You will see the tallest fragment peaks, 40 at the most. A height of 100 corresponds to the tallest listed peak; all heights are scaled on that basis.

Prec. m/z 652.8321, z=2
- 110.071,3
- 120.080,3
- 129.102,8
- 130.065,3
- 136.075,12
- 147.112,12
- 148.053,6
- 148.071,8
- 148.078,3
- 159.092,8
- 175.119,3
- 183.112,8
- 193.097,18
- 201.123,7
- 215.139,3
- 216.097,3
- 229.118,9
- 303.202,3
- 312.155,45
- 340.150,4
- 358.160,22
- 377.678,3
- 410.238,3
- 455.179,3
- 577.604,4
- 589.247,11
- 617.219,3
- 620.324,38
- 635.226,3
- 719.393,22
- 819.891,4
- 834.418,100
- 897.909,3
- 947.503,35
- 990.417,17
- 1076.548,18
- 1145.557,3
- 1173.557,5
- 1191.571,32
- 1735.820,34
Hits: {"LS[+27.9949]EIDVSTEGVK": "probable"}
Calculated monoisotopic mass: 1303.6507 Da; Mass error: -0.8 ppm; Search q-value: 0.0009; Protein's organism: Mus musculus; Precursor neutral mass: 1303.650 Da
Marked peaks: 129.102 [y1-H2O+]; 147.112 [y1+]; 201.123 [a2+]; 229.118 [b2+]; 303.202 [y3+]; 340.150 [b3-H2O+]; 358.160 [b3+]; 620.324 [y6+]; 719.393 [y7+]; 834.418 [y8+]; 947.503 [y9+]; 1076.548 [y10+]; 1173.557 [y11-H2O+]; 1191.571 [y11+]

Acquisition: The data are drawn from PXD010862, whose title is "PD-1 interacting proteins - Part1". Biological source: Mus musculus. Sample conditions: material: CD4+ effector T cells; extract: Strep-Tactin affinity purification of PD-1 complexes. Enzyme used for proteolysis: trypsin. Which instrument? Orbitrap Fusion Lumos. Fragment peaks have been charge-reduced to 1+ wherever their charge could be determined.